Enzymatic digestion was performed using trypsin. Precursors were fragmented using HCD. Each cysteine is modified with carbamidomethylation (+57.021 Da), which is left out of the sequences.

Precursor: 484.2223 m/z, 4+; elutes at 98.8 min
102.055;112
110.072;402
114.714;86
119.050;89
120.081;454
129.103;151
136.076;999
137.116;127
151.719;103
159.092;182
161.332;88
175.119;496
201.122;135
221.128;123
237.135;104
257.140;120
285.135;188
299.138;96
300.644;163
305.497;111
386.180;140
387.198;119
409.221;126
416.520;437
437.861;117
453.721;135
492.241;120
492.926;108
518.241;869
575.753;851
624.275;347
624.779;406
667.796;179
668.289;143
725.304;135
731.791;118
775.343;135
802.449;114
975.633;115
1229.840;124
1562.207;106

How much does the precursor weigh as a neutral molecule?
M = (m/z − 1.00728) × 4 = 1932.860 Da.

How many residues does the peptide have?
It contains 15 residues.

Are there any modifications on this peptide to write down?
The answer is no.

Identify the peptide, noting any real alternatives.
1. TFHVDSPDEREEWMR	almost certain, 99%

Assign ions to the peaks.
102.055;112 [E immonium]
110.072;402 [H immonium]
114.714;86 [unknown]
119.050;89 [unknown]
120.081;454 [F immonium]
129.103;151 [unknown]
136.076;999 [unknown]
137.116;127 [unknown]
151.719;103 [unknown]
159.092;182 [W immonium]
161.332;88 [unknown]
175.119;496 [y1]
201.122;135 [unknown]
221.128;123 [a2]
237.135;104 [int(HV)]
257.140;120 [int(FH-28)]
285.135;188 [int(FH)]
299.138;96 [unknown]
300.644;163 [b5^2]
305.497;111 [unknown]
386.180;140 [b3]
387.198;119 [unknown]
409.221;126 [unknown]
416.520;437 [y9^3]
437.861;117 [unknown]
453.721;135 [y6^2]
492.241;120 [y3]
492.926;108 [unknown]
518.241;869 [y7^2]
575.753;851 [y8^2]
624.275;347 [y9^2]
624.779;406 [y9^2+i]
667.796;179 [y10^2]
668.289;143 [unknown]
725.304;135 [y11^2]
731.791;118 [unknown]
775.343;135 [unknown]
802.449;114 [unknown]
975.633;115 [unknown]
1229.840;124 [unknown]
1562.207;106 [unknown]